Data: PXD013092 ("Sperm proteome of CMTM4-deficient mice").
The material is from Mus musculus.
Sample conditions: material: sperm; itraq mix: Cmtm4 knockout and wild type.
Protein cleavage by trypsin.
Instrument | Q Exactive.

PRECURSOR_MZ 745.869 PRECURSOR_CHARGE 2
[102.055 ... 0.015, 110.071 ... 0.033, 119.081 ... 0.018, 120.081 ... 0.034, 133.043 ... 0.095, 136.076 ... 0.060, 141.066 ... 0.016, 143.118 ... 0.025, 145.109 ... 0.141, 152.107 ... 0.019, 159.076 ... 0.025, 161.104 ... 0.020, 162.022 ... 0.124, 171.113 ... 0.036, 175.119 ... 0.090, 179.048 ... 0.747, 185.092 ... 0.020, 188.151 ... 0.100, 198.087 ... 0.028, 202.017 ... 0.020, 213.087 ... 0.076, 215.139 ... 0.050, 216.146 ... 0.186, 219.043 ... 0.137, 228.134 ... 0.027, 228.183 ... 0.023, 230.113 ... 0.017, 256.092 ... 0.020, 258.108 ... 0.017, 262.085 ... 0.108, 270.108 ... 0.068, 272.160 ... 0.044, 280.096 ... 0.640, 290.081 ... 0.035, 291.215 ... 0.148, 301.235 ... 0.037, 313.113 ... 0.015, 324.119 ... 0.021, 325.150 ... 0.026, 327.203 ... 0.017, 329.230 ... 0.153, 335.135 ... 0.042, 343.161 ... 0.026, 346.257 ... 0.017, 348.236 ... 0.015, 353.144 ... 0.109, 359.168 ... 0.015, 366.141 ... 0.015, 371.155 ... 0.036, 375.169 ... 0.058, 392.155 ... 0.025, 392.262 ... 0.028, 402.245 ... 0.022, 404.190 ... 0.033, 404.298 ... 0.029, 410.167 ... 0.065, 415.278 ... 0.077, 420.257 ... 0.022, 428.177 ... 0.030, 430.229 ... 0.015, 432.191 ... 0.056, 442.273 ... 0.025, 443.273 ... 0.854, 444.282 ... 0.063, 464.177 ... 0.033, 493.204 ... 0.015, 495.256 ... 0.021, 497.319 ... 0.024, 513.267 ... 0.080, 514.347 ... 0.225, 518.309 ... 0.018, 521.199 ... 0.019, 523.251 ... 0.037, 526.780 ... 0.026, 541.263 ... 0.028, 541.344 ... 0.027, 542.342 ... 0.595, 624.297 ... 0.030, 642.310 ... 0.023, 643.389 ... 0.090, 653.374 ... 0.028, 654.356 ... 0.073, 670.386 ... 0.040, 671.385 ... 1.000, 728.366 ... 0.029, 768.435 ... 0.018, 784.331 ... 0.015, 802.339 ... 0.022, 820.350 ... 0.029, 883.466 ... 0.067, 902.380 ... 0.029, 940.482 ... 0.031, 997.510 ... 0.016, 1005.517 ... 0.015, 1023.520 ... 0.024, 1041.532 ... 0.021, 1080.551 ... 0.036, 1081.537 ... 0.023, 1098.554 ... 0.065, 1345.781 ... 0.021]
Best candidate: (itraq4)-ALNVEPDGTGLTC(cam) - 99%
Matched intensity: 76%; Neutral mass: 1489.723 Da; Specificity: one end was not made by the enzyme; Stretches of unproven order: none
Ions assigned: 179.048 [y1], 280.096 [y2], 820.350 [y8], 216.146 [b1], 329.230 [b2], 443.273 [b3], 542.342 [b4], 671.385 [b5], 768.435 [b6], 883.466 [b7], 940.482 [b8], 1041.532 [b9], 1098.554 [b10], 262.085 [y2-H2O], 375.169 [y3-H2O], 432.191 [y4-H2O], 802.339 [y8-H2O], 653.374 [b5-H2O], 654.356 [b5-NH3], 1023.520 [b9-H2O], 1080.551 [b10-H2O], 1081.537 [b10-NH3], 188.151 [a1], 301.235 [a2], 415.278 [a3], 514.347 [a4], 643.389 [a5], 141.066 [internal-GT-H2O], 143.118 [internal-GL-CO], 159.076 [internal-GT], 171.113 [internal-GL], 185.092 [internal-PD-CO], 213.087 [internal-PD], 215.139 [internal-LT], 228.134 [internal-LN], 270.108 [internal-PDG], 272.160 [internal-TGL], 325.150 [internal-NVE-H2O], 327.203 [internal-LNV], 343.161 [internal-NVE], 371.155 [internal-PDGT], 428.177 [internal-PDGTG], 541.263 [internal-PDGTGL], 102.055 [E immonium], 133.043 [C(cam) immonium], 145.109 [intact tag]